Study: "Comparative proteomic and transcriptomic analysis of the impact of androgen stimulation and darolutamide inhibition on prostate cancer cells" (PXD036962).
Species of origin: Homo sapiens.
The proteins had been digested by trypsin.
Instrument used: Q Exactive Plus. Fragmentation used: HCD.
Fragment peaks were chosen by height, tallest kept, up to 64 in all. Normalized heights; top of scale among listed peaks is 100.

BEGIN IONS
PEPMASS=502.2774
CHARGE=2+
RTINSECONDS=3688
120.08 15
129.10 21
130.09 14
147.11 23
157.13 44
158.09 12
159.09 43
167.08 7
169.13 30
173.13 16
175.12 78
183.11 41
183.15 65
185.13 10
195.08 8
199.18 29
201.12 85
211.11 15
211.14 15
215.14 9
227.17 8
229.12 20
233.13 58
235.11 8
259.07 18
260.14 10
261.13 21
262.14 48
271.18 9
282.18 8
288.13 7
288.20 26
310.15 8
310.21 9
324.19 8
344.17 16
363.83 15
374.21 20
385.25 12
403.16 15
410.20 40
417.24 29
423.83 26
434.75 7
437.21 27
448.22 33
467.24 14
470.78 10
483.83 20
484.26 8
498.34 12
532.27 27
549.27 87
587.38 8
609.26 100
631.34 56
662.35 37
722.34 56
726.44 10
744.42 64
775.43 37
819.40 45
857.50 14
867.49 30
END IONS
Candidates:
1. EVLITWDK | 0.99
PTMs: none
Monoisotopic mass: 1002.5386 Da
Share of listed intensity explained: 28%
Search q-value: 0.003
Protein match: TBC1 domain family member 4 (TBC1D4, O60343)
Protein positions: 888-895
Residues the ladder does not order: E1-V2
Ion assignments: y1 (147.11), y2 (262.14), y3 (448.22), y4 (549.27), y5 (662.35), y6 (775.43), b2 (229.12), y1-H2O (129.10), y1-NH3 (130.09), b2-H2O (211.11), b3-H2O (324.19), a2 (201.12), internal TWD (403.16), Imm-W (159.09)
Looks chimeric with: M(ox)LLVDELR/2 at m/z 502.78, with y1 (175.12), b2 (261.13), y2 (288.20), b3 (374.21), y3 (417.24), y4 (532.27), y5 (631.34), y6 (744.42)